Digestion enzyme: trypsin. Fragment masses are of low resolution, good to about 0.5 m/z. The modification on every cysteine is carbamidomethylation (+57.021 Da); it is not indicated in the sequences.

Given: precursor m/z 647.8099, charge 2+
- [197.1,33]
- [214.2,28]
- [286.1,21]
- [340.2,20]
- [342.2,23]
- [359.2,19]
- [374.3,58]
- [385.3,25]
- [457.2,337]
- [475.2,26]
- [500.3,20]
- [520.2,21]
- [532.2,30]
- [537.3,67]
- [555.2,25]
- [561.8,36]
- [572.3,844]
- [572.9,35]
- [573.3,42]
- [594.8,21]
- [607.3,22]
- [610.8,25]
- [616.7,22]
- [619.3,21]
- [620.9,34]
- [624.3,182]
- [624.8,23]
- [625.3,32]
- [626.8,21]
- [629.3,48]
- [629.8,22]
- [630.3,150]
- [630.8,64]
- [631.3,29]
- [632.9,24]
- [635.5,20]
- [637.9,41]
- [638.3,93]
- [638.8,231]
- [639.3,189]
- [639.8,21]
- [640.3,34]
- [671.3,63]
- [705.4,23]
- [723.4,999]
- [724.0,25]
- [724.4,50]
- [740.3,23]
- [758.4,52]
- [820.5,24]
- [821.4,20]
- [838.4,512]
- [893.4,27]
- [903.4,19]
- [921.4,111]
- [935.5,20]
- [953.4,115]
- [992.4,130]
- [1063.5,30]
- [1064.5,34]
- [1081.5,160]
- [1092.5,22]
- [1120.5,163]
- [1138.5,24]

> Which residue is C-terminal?
Arginine (R)

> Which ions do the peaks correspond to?
y3 +AQR 374.3; y4 +Y 537.3; y5 +S 624.3; y6 +V 723.4; y7 +D 838.4; y8 +D 953.4; y9 +Q 1081.5; y10++ +R 619.3; b2 +GR 214.2; b3 +Q 342.2; b4 +D 457.2; b5 +D 572.3; b6 +V 671.3; b7 +S 758.4; b8 +Y 921.4; b9 +A 992.4; b10 +Q 1120.5; y2-NH3 286.1; y4-NH3 520.2; y5-NH3 607.3; y6-H2O 705.4; y7-H2O 820.5; y8-H2O 935.5; y9-H2O 1063.5; y9-NH3 1064.5; b2-NH3 197.1; b5-NH3 555.2; b7-H2O 740.3; b8-H2O 903.4; prec-H2O++ 638.8

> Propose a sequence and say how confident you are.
{"GRQDDVSYAQR": "secure, 99%"}

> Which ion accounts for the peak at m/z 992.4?
At m/z 992.4: b9, corresponding to the first 9 residues (GRQDDVSYA), charge 1+.

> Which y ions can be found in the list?
y3, y4, y5, y6, y7, y8, y9 and y10.